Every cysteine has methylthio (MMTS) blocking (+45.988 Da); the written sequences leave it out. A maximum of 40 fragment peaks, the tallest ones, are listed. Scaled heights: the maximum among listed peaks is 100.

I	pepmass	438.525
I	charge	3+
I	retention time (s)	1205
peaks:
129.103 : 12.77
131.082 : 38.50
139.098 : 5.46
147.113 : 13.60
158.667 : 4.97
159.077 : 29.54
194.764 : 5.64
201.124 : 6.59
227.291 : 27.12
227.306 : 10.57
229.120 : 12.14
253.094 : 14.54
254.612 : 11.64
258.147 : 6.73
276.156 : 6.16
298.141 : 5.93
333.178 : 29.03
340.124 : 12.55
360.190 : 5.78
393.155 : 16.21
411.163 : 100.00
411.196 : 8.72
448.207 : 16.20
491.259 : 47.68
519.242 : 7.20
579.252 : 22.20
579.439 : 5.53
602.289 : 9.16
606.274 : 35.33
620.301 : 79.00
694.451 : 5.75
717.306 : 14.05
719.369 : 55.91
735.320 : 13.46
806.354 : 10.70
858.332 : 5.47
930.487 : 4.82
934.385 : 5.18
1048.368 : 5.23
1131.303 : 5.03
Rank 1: HDSAPAESADGEK
Conf.: 99%
Chemical formula: C52H80N16O24 | Monoisotopic mass: 1312.5531 Da | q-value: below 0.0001
Fragment matches: y1-H2O 129.103; int. SA-CO 131.082; y1 147.113; int. SA 159.077; b2 253.094; b5++ 254.612; y2-H2O 258.147; y2 276.156; int. PAE 298.141; y3 333.178; b3 340.124; b4-H2O 393.155; b4 411.163; y4 448.207; y5 519.242; b6 579.252; y6 606.274; y7-H2O 717.306; y7 735.320; y8 806.354

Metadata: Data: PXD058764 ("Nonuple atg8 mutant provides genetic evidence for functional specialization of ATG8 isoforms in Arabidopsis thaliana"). The sample under study is from Arabidopsis thaliana. Sample details: strain: Col-0; material: seedlings, 7-day-old; extract: streptavidin pull-down of biotinylated proteins, on-bead trypsin digest. The protease here was trypsin. Acquisition: HCD on Orbitrap Exploris 480.